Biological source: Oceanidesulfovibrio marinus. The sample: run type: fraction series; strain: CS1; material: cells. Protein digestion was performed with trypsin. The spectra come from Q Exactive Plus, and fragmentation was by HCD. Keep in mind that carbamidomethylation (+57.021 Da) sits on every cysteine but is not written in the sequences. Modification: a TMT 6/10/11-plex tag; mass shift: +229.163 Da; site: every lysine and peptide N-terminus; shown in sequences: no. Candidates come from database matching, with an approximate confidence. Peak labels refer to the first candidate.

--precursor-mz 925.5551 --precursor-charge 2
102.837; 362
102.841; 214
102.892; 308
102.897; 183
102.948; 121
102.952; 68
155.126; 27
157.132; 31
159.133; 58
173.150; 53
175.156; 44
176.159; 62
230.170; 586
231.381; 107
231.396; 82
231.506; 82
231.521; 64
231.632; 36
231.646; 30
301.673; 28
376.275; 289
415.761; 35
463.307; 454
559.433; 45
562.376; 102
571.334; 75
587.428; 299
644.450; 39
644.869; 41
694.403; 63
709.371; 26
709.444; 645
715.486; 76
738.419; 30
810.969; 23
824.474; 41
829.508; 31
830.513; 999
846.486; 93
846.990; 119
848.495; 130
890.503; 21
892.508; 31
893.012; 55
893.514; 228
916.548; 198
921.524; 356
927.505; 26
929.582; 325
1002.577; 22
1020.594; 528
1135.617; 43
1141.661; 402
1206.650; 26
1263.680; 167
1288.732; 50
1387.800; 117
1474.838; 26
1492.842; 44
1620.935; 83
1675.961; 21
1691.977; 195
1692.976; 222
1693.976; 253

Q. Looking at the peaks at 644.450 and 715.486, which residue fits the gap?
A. gap=71.036; residue=alanine (A); residue mass=71.037

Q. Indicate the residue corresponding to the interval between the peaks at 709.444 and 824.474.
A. Observed 115.030, residue mass 115.027, matched to aspartate (D).

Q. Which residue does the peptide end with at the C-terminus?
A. Residue: lysine (K).

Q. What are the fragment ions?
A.
830.513 → b4
709.444 → y4
230.170 → whole tag
1020.594 → y7
463.307 → y2
1141.661 → b7
921.524 → y6
929.582 → b5
587.428 → b1
376.275 → y1
916.548 → p-H2O 2+
1263.680 → y10
1387.800 → b9
562.376 → y3
715.486 → b3
571.334 → b7 2+
694.403 → b9 2+
1288.732 → b8
559.433 → a1
1135.617 → y8
824.474 → y5
644.869 → b8 2+
644.450 → b2
1206.650 → y9
1474.838 → b10
1002.577 → y7-H2O

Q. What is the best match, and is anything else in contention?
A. KGADVPDFVSK (0.99)

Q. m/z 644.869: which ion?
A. Identity of m/z 644.869: b8 2+ - the first 8 residues (KGADVPDF), charge 2+.

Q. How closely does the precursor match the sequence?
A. Against the calculated m/z of 925.5532, the error is +2.1 ppm.

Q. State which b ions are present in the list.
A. b1, b2, b3, b4, b5, b7, b8, b9 and b10.